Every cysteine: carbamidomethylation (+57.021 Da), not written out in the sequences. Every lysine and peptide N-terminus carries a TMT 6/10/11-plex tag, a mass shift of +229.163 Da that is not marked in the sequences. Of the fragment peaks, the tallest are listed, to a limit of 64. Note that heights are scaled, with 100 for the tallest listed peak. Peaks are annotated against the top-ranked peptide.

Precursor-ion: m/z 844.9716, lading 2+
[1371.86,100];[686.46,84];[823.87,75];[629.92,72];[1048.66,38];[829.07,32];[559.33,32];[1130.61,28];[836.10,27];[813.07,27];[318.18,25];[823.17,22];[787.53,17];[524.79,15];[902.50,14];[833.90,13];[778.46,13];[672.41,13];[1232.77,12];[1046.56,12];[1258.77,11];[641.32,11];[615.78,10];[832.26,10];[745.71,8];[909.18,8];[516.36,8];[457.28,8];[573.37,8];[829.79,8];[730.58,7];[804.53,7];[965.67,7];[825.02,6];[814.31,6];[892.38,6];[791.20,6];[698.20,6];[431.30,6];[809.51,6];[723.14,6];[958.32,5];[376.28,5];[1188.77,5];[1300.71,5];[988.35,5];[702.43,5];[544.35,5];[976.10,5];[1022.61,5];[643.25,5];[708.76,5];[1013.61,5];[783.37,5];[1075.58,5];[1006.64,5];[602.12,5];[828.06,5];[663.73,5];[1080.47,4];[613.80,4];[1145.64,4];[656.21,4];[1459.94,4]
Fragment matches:
| m/z | ion |
|---|---|
| 559.33 | y5 |
| 1046.56 | y10 |
| 1145.64 | y11 +V |
| 573.37 | y11++ |
| 1232.77 | y12 +S |
| 457.28 | b2 +NI |
| 544.35 | b3 +S |
| 730.58 | b5 +VS |
| 1130.61 | b9 |
| 1300.71 | b11 +GL |
| 516.36 | a3 |
| 702.43 | a5 |
| 787.53 | y7 or b6 |
| 902.50 | y8 or b7 |
| 836.10 | prec-H2O++ |
Candidate: NISVSGDIDGLITR - 99%
PTMs: only the fixed ones
Formula: C69[13C]4H126N19[15N]O25
Theoretical neutral mass: 1687.9308 Da
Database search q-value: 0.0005
Source protein: Protein transport protein Sec31A (Sec31a, Q9Z2Q1)
Measured neutral mass: 1687.929 Da
Cleavage: one end was not made by the enzyme
Residues whose order the peaks leave open: N1-I2, G6-D9, G10-L11, I12-R14

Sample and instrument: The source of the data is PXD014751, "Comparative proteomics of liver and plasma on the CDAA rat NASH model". Sample organism: Rattus norvegicus. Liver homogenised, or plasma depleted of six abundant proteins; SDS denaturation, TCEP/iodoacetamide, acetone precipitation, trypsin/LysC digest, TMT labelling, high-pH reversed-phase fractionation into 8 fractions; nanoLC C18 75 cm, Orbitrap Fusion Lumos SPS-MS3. Sample conditions: strain: Han Wistar (RjHan:WI); time: 12 weeks on diet; diet: CDAA and CSAA animals mixed in one TMT plex. The sample was digested using trypsin. Instrument: Orbitrap Fusion Lumos, CID. Low-resolution MS/MS; allow 0.5 m/z on fragment masses.